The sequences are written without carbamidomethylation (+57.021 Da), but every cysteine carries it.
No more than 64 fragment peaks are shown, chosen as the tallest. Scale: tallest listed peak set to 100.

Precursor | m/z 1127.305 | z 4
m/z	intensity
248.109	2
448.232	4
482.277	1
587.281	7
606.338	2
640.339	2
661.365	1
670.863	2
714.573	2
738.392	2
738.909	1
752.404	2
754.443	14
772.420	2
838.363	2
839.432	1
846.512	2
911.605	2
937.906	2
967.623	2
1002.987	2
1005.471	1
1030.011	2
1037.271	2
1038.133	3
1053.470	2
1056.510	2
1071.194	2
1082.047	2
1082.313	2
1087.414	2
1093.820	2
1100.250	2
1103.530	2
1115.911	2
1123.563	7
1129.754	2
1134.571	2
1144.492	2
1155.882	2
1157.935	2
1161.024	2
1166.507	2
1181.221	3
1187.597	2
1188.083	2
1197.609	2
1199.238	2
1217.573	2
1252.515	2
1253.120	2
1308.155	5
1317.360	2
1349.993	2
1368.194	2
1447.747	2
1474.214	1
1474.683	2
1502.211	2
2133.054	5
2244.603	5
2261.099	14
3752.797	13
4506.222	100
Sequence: ANLDKLVPVFNEYGDTDIQIFGYTDNTGKPEYNLTLSGQR
ID confidence: 90%
Mods: none
Formula: C201H305N51O67
Monoisotopic mass: 4505.2027 Da
Intensity explained: 66%
Bonds covered: 10 of 39
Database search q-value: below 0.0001
Protein: Outer membrane protein OmpA (SAMN05444388_103241, A0A1M5KWV7)
Location: 128-167
Precursor neutral mass: 4505.191 Da
Order not shown by the fragments: A1-V7, P8-N11, G14-D17, F21-D25, N26-L34, T35-R40
Labelled peaks: 587.281 = PVFNE internal, 606.338 = b11++, 661.365 = y6, 670.863 = b12++, 752.404 = b13++, 754.443 = b7, 839.432 = y15++, 1002.987 = b18++, 1123.563 = b20++, 1187.597 = y21++, 1188.083 = b21-H2O++, 1308.155 = y23++, 1502.211 = y27++, 2133.054 = b19, 2261.099 = y20, 3752.797 = y33, 4506.222 = parent

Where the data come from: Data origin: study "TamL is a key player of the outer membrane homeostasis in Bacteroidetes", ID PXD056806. The sample was obtained from Flavobacterium johnsoniae. Recorded for this sample: medium: CYE medium. Enzyme used for proteolysis: trypsin. The instrument in this experiment was timsTOF Pro.